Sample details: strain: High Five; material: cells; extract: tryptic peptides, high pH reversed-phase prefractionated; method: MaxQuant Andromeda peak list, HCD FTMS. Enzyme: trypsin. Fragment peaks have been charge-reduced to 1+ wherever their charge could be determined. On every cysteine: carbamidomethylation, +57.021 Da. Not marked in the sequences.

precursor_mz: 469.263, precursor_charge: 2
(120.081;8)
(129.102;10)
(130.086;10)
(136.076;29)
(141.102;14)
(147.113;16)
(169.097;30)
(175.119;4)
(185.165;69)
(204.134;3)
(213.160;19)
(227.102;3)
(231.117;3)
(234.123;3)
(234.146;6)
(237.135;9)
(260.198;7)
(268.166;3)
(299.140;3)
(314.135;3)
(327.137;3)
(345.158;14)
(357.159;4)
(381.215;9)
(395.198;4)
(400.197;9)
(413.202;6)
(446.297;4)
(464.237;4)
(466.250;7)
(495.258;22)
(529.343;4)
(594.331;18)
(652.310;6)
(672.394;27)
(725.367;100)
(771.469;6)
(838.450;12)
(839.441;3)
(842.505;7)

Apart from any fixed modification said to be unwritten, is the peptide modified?
No, none to report.

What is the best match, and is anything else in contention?
* VIMVNFSK, probability 99%

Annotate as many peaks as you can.
147.113	y1 +K
234.146	y2 +S
381.215	y3 +F
495.258	y4 +N
594.331	y5 +V
725.367	y6 +M
838.450	y7 +I
213.160	b2 +VI
129.102	y1-H2O
130.086	y1-NH3
185.165	a2
231.117	internal-MV
345.158	internal-MVN
120.081	immonium F

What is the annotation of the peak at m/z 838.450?
m/z 838.450 is identified as y7, representing the last 7 residues (IMVNFSK), charge 1+.

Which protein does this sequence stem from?
Uncharacterized protein LOC113499528 isoform X1 (LOC113499528, A0A7E5W6H9, Trichoplusia ni), residues 136 to 143.

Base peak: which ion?
The peak at m/z 725.367 is y6: the last 6 residues (MVNFSK), charge 1+.